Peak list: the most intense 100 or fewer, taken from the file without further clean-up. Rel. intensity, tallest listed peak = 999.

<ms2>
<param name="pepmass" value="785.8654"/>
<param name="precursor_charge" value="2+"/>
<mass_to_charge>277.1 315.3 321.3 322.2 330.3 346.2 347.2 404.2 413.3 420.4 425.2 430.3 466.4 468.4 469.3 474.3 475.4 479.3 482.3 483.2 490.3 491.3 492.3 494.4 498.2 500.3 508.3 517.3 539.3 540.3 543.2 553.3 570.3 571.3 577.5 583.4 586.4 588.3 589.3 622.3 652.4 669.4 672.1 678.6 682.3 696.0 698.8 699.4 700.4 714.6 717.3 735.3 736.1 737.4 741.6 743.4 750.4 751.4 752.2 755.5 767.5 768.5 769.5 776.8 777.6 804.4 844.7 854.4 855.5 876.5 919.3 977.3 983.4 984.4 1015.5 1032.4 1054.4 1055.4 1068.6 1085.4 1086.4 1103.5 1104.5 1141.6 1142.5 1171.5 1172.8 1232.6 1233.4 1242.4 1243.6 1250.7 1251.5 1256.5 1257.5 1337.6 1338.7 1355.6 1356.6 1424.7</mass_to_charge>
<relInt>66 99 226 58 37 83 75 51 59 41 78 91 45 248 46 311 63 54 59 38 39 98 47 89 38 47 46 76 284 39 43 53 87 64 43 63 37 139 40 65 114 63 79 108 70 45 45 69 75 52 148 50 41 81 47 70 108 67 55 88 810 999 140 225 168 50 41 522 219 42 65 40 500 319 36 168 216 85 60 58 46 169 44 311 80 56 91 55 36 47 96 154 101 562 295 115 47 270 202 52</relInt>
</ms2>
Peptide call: TNVDSAESDIAFSSK
Chance of being right: 99%
Molecular formula: C65H103N17O28 | Calculated monoisotopic mass: 1569.7158 Da | Cleavages seen: 14 of 14 | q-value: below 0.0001 | Neutral mass: 1569.716 Da
Fragment ions:
m/z 767.5: y7
m/z 1256.5: y12
m/z 854.4: y8
m/z 983.4: y9
m/z 984.4: y9 isotope
m/z 1141.6: y11
m/z 1257.5: y12 isotope
m/z 539.3: y5
m/z 1355.6: y13
m/z 468.4: y4
m/z 321.3: y3
m/z 776.8: prec-H2O 2+
m/z 855.5: y8 isotope
m/z 1054.4: y10
m/z 1356.6: y13 isotope
m/z 1103.5: b11
m/z 1032.4: b10
m/z 1250.7: b12
m/z 717.3: b7
m/z 588.3: b6
m/z 1337.6: b13
m/z 652.4: y6
m/z 678.6: y13 2+
m/z 750.4: y7-NH3
m/z 1251.5: b12 isotope
m/z 315.3: b3
m/z 430.3: b4
m/z 570.3: b6-H2O
m/z 1055.4: y10 isotope
m/z 1142.5: y11 isotope
m/z 517.3: b5
m/z 751.4: y7-NH3 isotope
m/z 919.3: b9
m/z 413.3: b4-NH3
m/z 1085.4: b11-H2O
m/z 1232.6: b12-H2O
m/z 1424.7: b14
m/z 735.3: y14 2+
m/z 804.4: b8
m/z 500.3: b5-NH3
m/z 469.3: y4 isotope
m/z 1104.5: b11 isotope
m/z 589.3: b6 isotope
m/z 540.3: y5 isotope

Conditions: The study's record names Bathymodiolus thermophilus and Bathymodiolus azoricus. Conditions of this sample: material: gill tissue. enzyme=trypsin. Fragment masses are of low resolution, good to about 0.5 m/z.